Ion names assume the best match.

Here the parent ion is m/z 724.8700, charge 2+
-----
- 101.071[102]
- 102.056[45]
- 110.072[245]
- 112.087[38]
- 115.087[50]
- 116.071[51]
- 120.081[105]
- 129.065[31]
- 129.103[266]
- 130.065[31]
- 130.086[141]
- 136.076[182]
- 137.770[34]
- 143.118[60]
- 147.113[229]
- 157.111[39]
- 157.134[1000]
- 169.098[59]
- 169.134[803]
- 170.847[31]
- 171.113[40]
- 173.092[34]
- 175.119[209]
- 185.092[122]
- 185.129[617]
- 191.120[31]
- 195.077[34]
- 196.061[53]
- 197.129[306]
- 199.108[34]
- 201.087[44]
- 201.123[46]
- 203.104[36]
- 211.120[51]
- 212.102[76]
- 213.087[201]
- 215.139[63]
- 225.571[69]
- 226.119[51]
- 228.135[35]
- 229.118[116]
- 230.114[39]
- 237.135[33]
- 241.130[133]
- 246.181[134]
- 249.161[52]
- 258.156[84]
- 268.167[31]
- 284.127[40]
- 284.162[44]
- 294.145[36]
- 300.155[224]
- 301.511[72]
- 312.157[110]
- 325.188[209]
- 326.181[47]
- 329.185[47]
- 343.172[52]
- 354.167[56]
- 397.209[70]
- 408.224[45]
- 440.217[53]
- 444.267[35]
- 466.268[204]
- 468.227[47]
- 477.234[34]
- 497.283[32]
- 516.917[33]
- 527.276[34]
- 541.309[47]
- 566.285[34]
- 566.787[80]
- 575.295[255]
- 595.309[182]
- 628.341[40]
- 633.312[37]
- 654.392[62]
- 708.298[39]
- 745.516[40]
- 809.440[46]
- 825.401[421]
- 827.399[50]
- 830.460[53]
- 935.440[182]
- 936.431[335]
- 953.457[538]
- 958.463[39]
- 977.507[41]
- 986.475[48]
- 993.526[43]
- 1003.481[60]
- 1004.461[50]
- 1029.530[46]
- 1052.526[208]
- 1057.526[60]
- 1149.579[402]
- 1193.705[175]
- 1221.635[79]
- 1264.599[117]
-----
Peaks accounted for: 147.11: y1, 246.18: y2, 466.27: y4, 595.31: y5, 825.40: y7, 953.46: y8, 477.23: y8 2+, 1052.53: y9, 1149.58: y10, 575.30: y10 2+, 1264.60: y11, 185.13: b2, 300.16: b3, 397.21: b4, 129.10: y1-H2O, 130.09: y1-NH3, 354.17: y6-NH3 2+, 935.44: y8-H2O, 936.43: y8-NH3, 468.23: y8-H2O 2+, 566.29: y10-H2O 2+, 566.79: y10-NH3 2+, 157.13: a2, 169.13: int PV-CO, 185.09: int DP-CO, 197.13: int PV, 201.12: int LD-CO, 212.10: int QT-H2O, 213.09: int DP, 228.14: int VQ, 229.12: int LD, 230.11: int QT, 312.16: int DPV, 325.19: int PVQ, 440.22: int DPVQ, 101.07: Q immonium, 102.06: E immonium, 136.08: Y immonium
Candidate sequences: {"ALDPVQTEEGYVK": "99%"}
Elemental formula: C64H101N15O23
Precursor mass error: +4.1 ppm
Share of listed intensity explained: 71%
Cleavages seen: 9 of 12
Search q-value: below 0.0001
Source protein: histidine kinase (OGH68_26225, A0ABY6IC99)
Position in protein: 192-204
Measured neutral mass: 1447.725 Da
Order taken from the database: A1-L2, T7-E8, G10-Y11

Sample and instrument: The biological material was derived from Streptomyces peucetius subsp. caesius. Proteins were subjected to digestion with trypsin. The measurements used Q Exactive HF as the mass spectrometer and HCD for fragmentation.